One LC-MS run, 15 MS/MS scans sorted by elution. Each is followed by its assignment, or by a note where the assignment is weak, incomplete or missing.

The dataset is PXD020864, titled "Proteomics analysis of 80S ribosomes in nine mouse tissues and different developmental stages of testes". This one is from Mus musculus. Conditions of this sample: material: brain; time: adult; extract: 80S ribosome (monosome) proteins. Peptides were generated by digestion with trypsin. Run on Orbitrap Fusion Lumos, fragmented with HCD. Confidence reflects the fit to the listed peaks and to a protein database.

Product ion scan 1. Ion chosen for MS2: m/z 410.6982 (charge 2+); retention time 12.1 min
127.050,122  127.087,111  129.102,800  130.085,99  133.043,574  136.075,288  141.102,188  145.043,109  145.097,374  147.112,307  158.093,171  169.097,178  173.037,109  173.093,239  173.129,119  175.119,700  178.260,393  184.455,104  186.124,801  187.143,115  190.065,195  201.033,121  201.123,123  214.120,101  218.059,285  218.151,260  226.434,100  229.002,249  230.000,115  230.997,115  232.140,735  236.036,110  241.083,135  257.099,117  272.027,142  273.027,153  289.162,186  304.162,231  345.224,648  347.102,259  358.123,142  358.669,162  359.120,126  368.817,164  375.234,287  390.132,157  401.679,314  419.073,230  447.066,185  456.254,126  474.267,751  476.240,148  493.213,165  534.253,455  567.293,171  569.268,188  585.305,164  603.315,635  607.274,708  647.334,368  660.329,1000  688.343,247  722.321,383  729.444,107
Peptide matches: none found

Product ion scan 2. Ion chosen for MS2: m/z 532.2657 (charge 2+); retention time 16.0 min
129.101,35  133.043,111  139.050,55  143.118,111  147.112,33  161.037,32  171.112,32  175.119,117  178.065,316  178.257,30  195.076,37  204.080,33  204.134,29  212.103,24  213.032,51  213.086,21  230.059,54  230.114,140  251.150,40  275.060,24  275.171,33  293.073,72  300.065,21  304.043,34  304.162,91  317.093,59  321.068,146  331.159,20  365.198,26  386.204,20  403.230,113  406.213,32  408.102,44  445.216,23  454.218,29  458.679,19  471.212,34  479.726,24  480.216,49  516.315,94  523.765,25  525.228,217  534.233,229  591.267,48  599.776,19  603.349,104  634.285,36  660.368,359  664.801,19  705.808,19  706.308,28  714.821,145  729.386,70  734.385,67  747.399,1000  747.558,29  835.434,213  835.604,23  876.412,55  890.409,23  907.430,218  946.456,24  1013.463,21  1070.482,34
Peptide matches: no confident match
A peptide near this m/z would explain some peaks: TQTGGTIMAGK (2+, m/z 532.77): 147.11 [y1]; 204.13 [y2]; 230.11 [b2]; 275.17 [y3]; 331.16 [b3]; 406.21 [y4]; 734.39 [y8]; 835.43 [y9]

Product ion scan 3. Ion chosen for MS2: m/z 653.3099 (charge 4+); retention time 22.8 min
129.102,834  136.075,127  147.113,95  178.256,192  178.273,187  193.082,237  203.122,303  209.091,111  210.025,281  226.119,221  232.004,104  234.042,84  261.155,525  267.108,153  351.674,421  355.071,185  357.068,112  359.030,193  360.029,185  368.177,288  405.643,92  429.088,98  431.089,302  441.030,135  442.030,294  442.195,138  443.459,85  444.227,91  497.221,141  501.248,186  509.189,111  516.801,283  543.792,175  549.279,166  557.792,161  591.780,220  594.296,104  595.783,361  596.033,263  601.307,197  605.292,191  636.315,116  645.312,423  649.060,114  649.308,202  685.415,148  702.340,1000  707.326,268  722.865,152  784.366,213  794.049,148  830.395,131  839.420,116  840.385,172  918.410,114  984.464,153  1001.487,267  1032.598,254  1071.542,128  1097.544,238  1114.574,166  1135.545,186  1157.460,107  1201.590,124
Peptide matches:
1) MVHETSYSAQFKGEANKPSAADNK | 90%
Mods: none; Bond coverage: 8 of 23; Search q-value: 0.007; Protein's organism: Mus musculus
Ions assigned:
129.102,834 [y1-H2O]  136.075,127 [Imm-Y]  147.113,95 [y1]  178.256,192 [?]  178.273,187 [?]  193.082,237 [?]  203.122,303 [a2]  209.091,111 [?]  210.025,281 [?]  226.119,221 [?]  232.004,104 [?]  234.042,84 [?]  261.155,525 [y2]  267.108,153 [?]  351.674,421 [y7²⁺]  355.071,185 [?]  357.068,112 [?]  359.030,193 [?]  360.029,185 [?]  368.177,288 [b3]  405.643,92 [?]  429.088,98 [?]  431.089,302 [?]  441.030,135 [?]  442.030,294 [?]  442.195,138 [int PSAAD]  443.459,85 [?]  444.227,91 [?]  497.221,141 [b4]  501.248,186 [?]  509.189,111 [?]  516.801,283 [?]  543.792,175 [?]  549.279,166 [?]  557.792,161 [?]  591.780,220 [?]  594.296,104 [?]  595.783,361 [y22⁴⁺]  596.033,263 [y22⁴⁺ 13C]  601.307,197 [?]  605.292,191 [y6]  636.315,116 [?]  645.312,423 [?]  649.060,114 [parent-NH3⁴⁺]  649.308,202 [parent-NH3⁴⁺ 13C]  685.415,148 [?]  702.340,1000 [y7]  707.326,268 [?]  722.865,152 [?]  784.366,213 [?]  794.049,148 [y22³⁺]  830.395,131 [?]  839.420,116 [?]  840.385,172 [?]  918.410,114 [?]  984.464,153 [?]  1001.487,267 [?]  1032.598,254 [?]  1071.542,128 [?]  1097.544,238 [?]  1114.574,166 [?]  1135.545,186 [?]  1157.460,107 [?]  1201.590,124 [y12]

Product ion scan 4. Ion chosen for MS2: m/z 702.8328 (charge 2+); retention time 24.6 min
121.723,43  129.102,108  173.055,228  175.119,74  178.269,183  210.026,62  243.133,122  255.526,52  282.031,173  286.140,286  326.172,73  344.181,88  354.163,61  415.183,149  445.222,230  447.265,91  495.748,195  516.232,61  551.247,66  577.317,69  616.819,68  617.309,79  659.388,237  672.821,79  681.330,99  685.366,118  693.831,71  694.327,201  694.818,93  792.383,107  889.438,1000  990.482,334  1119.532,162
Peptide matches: unidentified

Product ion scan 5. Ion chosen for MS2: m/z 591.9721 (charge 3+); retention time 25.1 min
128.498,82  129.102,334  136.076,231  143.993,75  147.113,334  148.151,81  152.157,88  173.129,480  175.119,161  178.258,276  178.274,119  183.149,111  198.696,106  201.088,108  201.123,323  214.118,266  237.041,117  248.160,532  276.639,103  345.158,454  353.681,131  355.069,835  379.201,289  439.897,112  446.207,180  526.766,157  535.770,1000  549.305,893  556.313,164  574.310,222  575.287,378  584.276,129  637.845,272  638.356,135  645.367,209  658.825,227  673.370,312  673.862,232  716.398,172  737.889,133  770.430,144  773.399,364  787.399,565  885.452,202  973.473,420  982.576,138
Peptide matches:
1) EVAEAYEVLSDKHKR | 90%
Mods: none; Bond coverage: 8 of 14; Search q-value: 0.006; Protein's organism: Mus musculus
Ions assigned:
128.498,82 [?]  129.102,334 [?]  136.076,231 [Imm-Y]  143.993,75 [?]  147.113,334 [?]  148.151,81 [?]  152.157,88 [?]  173.129,480 [?]  175.119,161 [y1]  178.258,276 [?]  178.274,119 [?]  183.149,111 [?]  198.696,106 [?]  201.088,108 [?]  201.123,323 [a2]  214.118,266 [?]  237.041,117 [?]  248.160,532 [?]  276.639,103 [?]  345.158,454 [?]  353.681,131 [?]  355.069,835 [?]  379.201,289 [?]  439.897,112 [?]  446.207,180 [?]  526.766,157 [?]  535.770,1000 [?]  549.305,893 [?]  556.313,164 [y9²⁺]  574.310,222 [?]  575.287,378 [?]  584.276,129 [?]  637.845,272 [y10²⁺]  638.356,135 [?]  645.367,209 [?]  658.825,227 [b12-H2O²⁺]  673.370,312 [y11²⁺]  673.862,232 [?]  716.398,172 [?]  737.889,133 [y12²⁺]  770.430,144 [y6]  773.399,364 [y13²⁺]  787.399,565 [?]  885.452,202 [?]  973.473,420 [?]  982.576,138 [y8]

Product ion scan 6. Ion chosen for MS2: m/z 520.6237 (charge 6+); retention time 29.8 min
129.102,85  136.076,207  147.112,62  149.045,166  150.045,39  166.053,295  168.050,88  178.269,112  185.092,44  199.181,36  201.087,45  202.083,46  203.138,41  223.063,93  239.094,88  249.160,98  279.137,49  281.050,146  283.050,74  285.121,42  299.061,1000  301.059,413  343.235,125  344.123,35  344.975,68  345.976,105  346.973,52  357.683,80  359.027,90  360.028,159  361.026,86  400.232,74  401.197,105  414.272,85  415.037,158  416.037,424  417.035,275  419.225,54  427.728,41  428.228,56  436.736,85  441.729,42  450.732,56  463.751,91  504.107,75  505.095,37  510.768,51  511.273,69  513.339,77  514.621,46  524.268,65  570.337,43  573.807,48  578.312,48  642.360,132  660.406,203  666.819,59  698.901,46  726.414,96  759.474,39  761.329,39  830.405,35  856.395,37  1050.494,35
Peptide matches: no confident match
A peptide near this m/z would explain some peaks: YLKGHDSVFVAPVK (3+, m/z 520.62): 147.11 [y1]; 343.24 [y3]; 414.27 [y4]; 513.34 [y5]; 660.41 [y6]; 759.47 [y7]

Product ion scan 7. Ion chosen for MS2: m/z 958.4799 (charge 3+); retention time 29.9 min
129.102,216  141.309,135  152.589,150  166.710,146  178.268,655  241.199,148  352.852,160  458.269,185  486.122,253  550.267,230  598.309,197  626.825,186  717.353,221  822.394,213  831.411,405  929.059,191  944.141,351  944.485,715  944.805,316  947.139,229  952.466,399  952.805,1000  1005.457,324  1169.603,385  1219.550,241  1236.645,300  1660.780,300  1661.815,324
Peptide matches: unidentified

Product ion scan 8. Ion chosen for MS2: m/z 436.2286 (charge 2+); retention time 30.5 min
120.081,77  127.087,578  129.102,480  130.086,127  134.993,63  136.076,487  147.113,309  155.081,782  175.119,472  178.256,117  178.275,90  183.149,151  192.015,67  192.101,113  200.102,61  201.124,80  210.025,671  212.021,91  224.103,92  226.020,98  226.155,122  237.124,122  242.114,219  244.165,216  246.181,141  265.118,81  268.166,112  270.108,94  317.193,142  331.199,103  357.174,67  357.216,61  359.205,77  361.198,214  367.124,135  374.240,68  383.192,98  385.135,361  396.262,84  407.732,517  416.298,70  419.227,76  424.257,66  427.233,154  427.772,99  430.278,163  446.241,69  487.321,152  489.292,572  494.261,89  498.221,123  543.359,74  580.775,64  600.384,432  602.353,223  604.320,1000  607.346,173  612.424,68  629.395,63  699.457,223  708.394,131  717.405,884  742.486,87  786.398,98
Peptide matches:
1) YTIYSPK | 90%
Mods: none; Bond coverage: 6 of 6; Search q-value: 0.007; Protein's organism: Mus musculus
Ions assigned:
120.081,77 [?]  127.087,578 [?]  129.102,480 [y1-H2O]  130.086,127 [y1-NH3]  134.993,63 [?]  136.076,487 [Imm-Y]  147.113,309 [y1]  155.081,782 [?]  175.119,472 [?]  178.256,117 [?]  178.275,90 [?]  183.149,151 [?]  192.015,67 [?]  192.101,113 [?]  200.102,61 [?]  201.124,80 [?]  210.025,671 [?]  212.021,91 [?]  224.103,92 [?]  226.020,98 [?]  226.155,122 [y2-H2O]  237.124,122 [a2]  242.114,219 [?]  244.165,216 [y2]  246.181,141 [?]  265.118,81 [b2]  268.166,112 [?]  270.108,94 [?]  317.193,142 [?]  331.199,103 [y3]  357.174,67 [?]  357.216,61 [?]  359.205,77 [?]  361.198,214 [?]  367.124,135 [?]  374.240,68 [?]  383.192,98 [?]  385.135,361 [?]  396.262,84 [?]  407.732,517 [?]  416.298,70 [?]  419.227,76 [?]  424.257,66 [?]  427.233,154 [?]  427.772,99 [?]  430.278,163 [?]  446.241,69 [?]  487.321,152 [?]  489.292,572 [?]  494.261,89 [y4]  498.221,123 [?]  543.359,74 [?]  580.775,64 [?]  600.384,432 [?]  602.353,223 [?]  604.320,1000 [?]  607.346,173 [y5]  612.424,68 [?]  629.395,63 [?]  699.457,223 [?]  708.394,131 [y6]  717.405,884 [?]  742.486,87 [?]  786.398,98 [?]
Apparently also in the isolation window: GPLDKWR (2+, m/z 436.24): 155.08 [b2]; 175.12 [y1]; 268.17 [b3]; 361.20 [y2]; 383.19 [b4]; 489.29 [y3]; 604.32 [y4]; 717.41 [y5]

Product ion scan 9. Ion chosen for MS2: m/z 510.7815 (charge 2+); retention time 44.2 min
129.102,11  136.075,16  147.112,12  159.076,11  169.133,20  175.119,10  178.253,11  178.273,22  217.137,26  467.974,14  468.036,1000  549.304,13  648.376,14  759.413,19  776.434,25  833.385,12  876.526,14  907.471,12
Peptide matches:
1) IMQVIAMSK | 90%
Mods: none; Bond coverage: 5 of 8; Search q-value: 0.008; Protein's organism: Mus musculus
Ions assigned:
129.102,11 [y1-H2O]  136.075,16 [?]  147.112,12 [y1]  159.076,11 [?]  169.133,20 [?]  175.119,10 [?]  178.253,11 [?]  178.273,22 [?]  217.137,26 [a2]  467.974,14 [?]  468.036,1000 [?]  549.304,13 [y5]  648.376,14 [y6]  759.413,19 [y7-NH3]  776.434,25 [y7]  833.385,12 [?]  876.526,14 [?]  907.471,12 [y8]

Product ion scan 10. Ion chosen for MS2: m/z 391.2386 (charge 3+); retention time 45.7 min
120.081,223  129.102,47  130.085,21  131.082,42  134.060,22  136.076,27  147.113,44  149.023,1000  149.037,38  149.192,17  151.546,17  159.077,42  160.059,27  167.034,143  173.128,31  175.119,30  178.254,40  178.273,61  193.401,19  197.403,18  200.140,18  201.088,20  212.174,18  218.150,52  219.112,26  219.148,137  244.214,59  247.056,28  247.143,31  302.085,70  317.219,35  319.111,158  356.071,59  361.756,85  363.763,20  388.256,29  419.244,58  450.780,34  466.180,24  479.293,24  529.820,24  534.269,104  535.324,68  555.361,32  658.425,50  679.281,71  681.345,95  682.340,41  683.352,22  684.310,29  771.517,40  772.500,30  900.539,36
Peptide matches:
1) LSAEILRLEK | 80%
Ions assigned:
120.081,223 [?]  129.102,47 [y1-H2O]  130.085,21 [y1-NH3]  131.082,42 [?]  134.060,22 [?]  136.076,27 [?]  147.113,44 [y1]  149.023,1000 [?]  149.037,38 [?]  149.192,17 [?]  151.546,17 [?]  159.077,42 [?]  160.059,27 [?]  167.034,143 [?]  173.128,31 [a2]  175.119,30 [?]  178.254,40 [?]  178.273,61 [?]  193.401,19 [?]  197.403,18 [?]  200.140,18 [?]  201.088,20 [?]  212.174,18 [?]  218.150,52 [?]  219.112,26 [?]  219.148,137 [?]  244.214,59 [?]  247.056,28 [?]  247.143,31 [?]  302.085,70 [?]  317.219,35 [?]  319.111,158 [?]  356.071,59 [?]  361.756,85 [?]  363.763,20 [?]  388.256,29 [?]  419.244,58 [?]  450.780,34 [y7²⁺]  466.180,24 [?]  479.293,24 [?]  529.820,24 [y9²⁺]  534.269,104 [?]  535.324,68 [?]  555.361,32 [?]  658.425,50 [y5]  679.281,71 [?]  681.345,95 [?]  682.340,41 [?]  683.352,22 [?]  684.310,29 [?]  771.517,40 [y6]  772.500,30 [?]  900.539,36 [y7]

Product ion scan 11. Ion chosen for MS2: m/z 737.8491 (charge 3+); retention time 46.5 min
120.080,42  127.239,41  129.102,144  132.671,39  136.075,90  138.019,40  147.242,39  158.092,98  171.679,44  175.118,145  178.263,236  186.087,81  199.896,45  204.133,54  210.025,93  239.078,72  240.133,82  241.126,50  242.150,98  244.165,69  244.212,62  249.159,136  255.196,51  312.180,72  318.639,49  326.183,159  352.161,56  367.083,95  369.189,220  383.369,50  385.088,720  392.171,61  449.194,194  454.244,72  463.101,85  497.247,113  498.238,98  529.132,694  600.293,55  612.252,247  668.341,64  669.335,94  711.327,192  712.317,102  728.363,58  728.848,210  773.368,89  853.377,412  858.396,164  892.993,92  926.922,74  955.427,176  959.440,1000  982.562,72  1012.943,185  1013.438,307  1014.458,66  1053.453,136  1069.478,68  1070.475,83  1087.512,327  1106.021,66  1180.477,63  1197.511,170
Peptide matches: unidentified

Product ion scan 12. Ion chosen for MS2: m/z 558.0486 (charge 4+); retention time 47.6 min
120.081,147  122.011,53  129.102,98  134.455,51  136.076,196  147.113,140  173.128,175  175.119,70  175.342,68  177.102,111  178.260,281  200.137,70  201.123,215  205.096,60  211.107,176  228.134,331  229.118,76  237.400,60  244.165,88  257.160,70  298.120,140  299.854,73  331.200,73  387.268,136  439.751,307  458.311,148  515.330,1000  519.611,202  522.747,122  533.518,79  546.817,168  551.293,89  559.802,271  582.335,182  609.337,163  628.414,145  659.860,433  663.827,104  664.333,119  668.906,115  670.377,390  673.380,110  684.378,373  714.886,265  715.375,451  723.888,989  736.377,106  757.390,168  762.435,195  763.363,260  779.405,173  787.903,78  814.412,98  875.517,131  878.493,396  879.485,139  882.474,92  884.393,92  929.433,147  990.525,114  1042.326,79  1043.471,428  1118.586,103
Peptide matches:
1) DIDKQYVGFATLPNQVHRK | 99%
Mods: none; Bond coverage: 8 of 18; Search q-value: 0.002
Ions assigned:
120.081,147 [Imm-F]  122.011,53 [?]  129.102,98 [y1-H2O]  134.455,51 [?]  136.076,196 [Imm-Y]  147.113,140 [y1]  173.128,175 [?]  175.119,70 [?]  175.342,68 [?]  177.102,111 [?]  178.260,281 [?]  200.137,70 [?]  201.123,215 [a2]  205.096,60 [?]  211.107,176 [b2-H2O]  228.134,331 [?]  229.118,76 [b2]  237.400,60 [?]  244.165,88 [?]  257.160,70 [?]  298.120,140 [?]  299.854,73 [?]  331.200,73 [y8³⁺]  387.268,136 [?]  439.751,307 [y7²⁺]  458.311,148 [?]  515.330,1000 [?]  519.611,202 [?]  522.747,122 [?]  533.518,79 [?]  546.817,168 [y9²⁺]  551.293,89 [?]  559.802,271 [?]  582.335,182 [y10²⁺]  609.337,163 [?]  628.414,145 [?]  659.860,433 [?]  663.827,104 [?]  664.333,119 [?]  668.906,115 [?]  670.377,390 [?]  673.380,110 [?]  684.378,373 [y12²⁺]  714.886,265 [?]  715.375,451 [?]  723.888,989 [?]  736.377,106 [?]  757.390,168 [?]  762.435,195 [?]  763.363,260 [b6]  779.405,173 [?]  787.903,78 [?]  814.412,98 [?]  875.517,131 [?]  878.493,396 [y7]  879.485,139 [?]  882.474,92 [?]  884.393,92 [?]  929.433,147 [?]  990.525,114 [?]  1042.326,79 [?]  1043.471,428 [?]  1118.586,103 [?]
Apparently also in the isolation window: SLERAEAGDNLGALVR (3+, m/z 557.63): 175.12 [y1]; 458.31 [y4]; 515.33 [y5]; 628.41 [y6]; 929.43 [b9]; 1043.47 [b10]

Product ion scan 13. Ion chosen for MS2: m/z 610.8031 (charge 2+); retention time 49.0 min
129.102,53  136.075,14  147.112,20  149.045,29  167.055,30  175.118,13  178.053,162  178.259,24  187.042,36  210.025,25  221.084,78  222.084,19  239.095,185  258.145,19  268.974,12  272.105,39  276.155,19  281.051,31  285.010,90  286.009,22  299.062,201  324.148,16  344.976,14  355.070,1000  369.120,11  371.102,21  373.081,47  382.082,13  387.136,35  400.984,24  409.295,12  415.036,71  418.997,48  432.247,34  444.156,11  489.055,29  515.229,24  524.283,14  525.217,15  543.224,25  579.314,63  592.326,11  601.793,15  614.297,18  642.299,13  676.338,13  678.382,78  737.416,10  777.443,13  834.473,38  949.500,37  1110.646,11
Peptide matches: unidentified

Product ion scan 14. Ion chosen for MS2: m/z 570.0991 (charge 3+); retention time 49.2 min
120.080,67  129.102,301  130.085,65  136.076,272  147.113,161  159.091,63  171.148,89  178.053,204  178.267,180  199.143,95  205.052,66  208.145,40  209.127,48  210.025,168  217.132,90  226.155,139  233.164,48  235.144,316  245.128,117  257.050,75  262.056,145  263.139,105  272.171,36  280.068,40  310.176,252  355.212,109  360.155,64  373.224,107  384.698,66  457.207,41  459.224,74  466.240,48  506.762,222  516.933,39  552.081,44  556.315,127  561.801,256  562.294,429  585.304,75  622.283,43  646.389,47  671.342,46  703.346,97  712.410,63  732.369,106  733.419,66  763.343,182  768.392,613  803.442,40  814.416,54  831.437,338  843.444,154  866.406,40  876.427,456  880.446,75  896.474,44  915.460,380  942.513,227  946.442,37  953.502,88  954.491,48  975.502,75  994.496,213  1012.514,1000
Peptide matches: no peptide assigned
A peptide near this m/z would explain some peaks: KPFPDFVYK (2+, m/z 570.81): 147.11 [y1]; 226.16 [b2]; 310.18 [y2]; 373.22 [b3]; 556.32 [y4]; 585.30 [b5]; 671.34 [y5]; 732.37 [b6]; 768.39 [y6]; 831.44 [b7]; 915.46 [y7]; 1012.51 [y8]

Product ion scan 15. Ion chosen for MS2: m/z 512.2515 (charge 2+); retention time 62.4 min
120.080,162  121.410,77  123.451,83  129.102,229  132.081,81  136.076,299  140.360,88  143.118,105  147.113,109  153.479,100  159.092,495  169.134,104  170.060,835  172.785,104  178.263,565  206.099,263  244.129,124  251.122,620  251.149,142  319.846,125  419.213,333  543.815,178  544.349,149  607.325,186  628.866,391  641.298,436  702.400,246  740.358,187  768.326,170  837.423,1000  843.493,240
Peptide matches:
1) WPVSMFEK | 80%
Ions assigned:
120.080,162 [Imm-F]  121.410,77 [?]  123.451,83 [?]  129.102,229 [y1-H2O]  132.081,81 [?]  136.076,299 [?]  140.360,88 [?]  143.118,105 [?]  147.113,109 [y1]  153.479,100 [?]  159.092,495 [Imm-W]  169.134,104 [?]  170.060,835 [?]  172.785,104 [?]  178.263,565 [?]  206.099,263 [?]  244.129,124 [?]  251.122,620 [?]  251.149,142 [?]  319.846,125 [?]  419.213,333 [y7²⁺]  543.815,178 [?]  544.349,149 [?]  607.325,186 [?]  628.866,391 [?]  641.298,436 [y5]  702.400,246 [?]  740.358,187 [?]  768.326,170 [?]  837.423,1000 [y7]  843.493,240 [?]